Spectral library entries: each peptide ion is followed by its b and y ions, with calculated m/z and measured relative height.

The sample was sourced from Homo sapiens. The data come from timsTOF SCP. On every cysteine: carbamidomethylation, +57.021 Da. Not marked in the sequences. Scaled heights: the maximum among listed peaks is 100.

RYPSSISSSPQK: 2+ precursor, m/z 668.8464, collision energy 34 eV
372.224	100	y3
417.224	10	b3
459.256	96	y4
546.288	20	y5
591.289	51	b5
633.320	93	y6
704.373	78	b6
746.404	35	y7
791.405	62	b7
833.436	49	y8
878.437	47	b8
965.469	73	b9
1190.580	61	b11

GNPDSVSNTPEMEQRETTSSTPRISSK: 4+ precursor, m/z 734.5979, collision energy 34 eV
471.183	11	b5
570.252	54	b6
657.284	53	b7
687.415	100	y6
962.527	96	y9
1032.505	93	y18^2+
1083.029	73	y19^2+
1183.566	80	y21^2+

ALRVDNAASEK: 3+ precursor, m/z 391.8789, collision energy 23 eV
276.155	36	y2
278.166	21	b5^2+
341.230	19	b3
363.187	63	y3
434.225	42	y4
440.298	28	b4
495.254	44	y9^2+
505.262	15	y5
551.796	54	y10^2+
555.325	100	b5
619.305	37	y6
669.368	69	b6
734.332	21	y7
740.405	16	b7
811.442	38	b8

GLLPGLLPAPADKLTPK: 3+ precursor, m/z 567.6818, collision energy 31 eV
345.213	62	y3
381.250	93	b4
435.258	95	y8^2+
438.271	99	b5
519.303	64	y10^2+
575.845	51	y11^2+
586.392	31	y5
660.898	23	y13^2+
701.419	58	y6
709.424	41	y14^2+
772.456	100	y7
869.509	62	y8
1037.599	42	y10

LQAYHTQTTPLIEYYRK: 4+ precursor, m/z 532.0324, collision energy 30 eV
303.214	36	y2
466.277	40	y3
472.235	100	b8^2+
629.341	50	y4
758.383	35	y5
871.467	67	y6
1081.604	62	y8

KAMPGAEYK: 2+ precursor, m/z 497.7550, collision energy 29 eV
310.176	51	y2
331.180	46	b3
428.233	35	b4
439.219	54	y3
485.254	42	b5
510.256	32	y4
556.291	60	b6
567.277	32	y5
664.330	100	y6
685.334	28	b7
795.371	47	y7
848.397	24	b8
866.408	25	y8

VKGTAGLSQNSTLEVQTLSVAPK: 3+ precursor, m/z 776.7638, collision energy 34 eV
244.166	74	y2
315.203	76	y3
414.271	41	y4
421.740	85	b9^2+
471.785	60	y9^2+
501.303	26	y5
536.306	23	y10^2+
572.801	75	b12^2+
614.387	84	y6
627.382	43	b7
629.344	100	b13^2+
693.865	57	b14^2+
714.414	16	b8
715.435	64	y7
807.428	42	b16^2+
842.473	48	b9
843.493	36	y8
914.494	51	b18^2+
942.562	28	y9
956.516	57	b10
1071.604	30	y10
1144.596	24	b12
1184.688	51	y11
1257.680	39	b13
1386.722	28	b14

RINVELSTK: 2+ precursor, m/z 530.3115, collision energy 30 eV
248.160	33	y2
335.193	40	y3
384.235	69	b3
448.277	39	y4
483.304	48	b4
577.319	29	y5
612.346	100	b5
676.388	20	y6
725.430	27	b6
790.430	17	y7
812.462	45	b7
903.515	34	y8
913.510	29	b8

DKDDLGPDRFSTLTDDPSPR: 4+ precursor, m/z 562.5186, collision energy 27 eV
244.129	31	b2
272.172	61	y2
359.156	17	b3
359.204	31	y3
450.725	36	y8^2+
456.257	72	y4
474.183	46	b4
571.283	45	y5
580.273	47	b10^2+
587.267	22	b5
623.789	43	b11^2+
644.289	24	b6
674.312	20	b12^2+
686.310	100	y6
730.854	63	b13^2+
781.378	23	b14^2+
787.358	18	y7
830.900	48	y15^2+
838.892	30	b15^2+
896.405	54	b16^2+

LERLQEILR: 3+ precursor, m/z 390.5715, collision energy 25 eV
243.134	29	b2
399.235	43	b3
464.290	69	y7^2+
528.812	100	y8^2+
640.378	21	b5
658.388	15	y5
769.420	25	b6
771.472	12	y6
882.504	17	b7

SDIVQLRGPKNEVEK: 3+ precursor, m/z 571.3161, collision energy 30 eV
316.150	45	b3
375.224	51	y3
528.793	77	y9^2+
585.336	62	y10^2+
649.365	66	y11^2+
656.361	70	b6
698.899	100	y12^2+
718.896	63	b13^2+
755.441	49	y13^2+
812.954	7	y14^2+
1094.632	42	b10

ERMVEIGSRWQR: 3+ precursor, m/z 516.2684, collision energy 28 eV
286.151	25	b2
395.209	31	y6^2+
417.191	13	b3
451.751	26	y7^2+
489.257	23	y3
516.260	46	b4
516.273	100	y8^2+
529.774	19	b9^2+
565.807	27	y9^2+
622.814	24	b10^2+
631.327	38	y10^2+
645.302	36	b5
686.843	23	b11^2+
732.390	12	y5
758.387	17	b6
789.411	14	y6
815.408	29	b7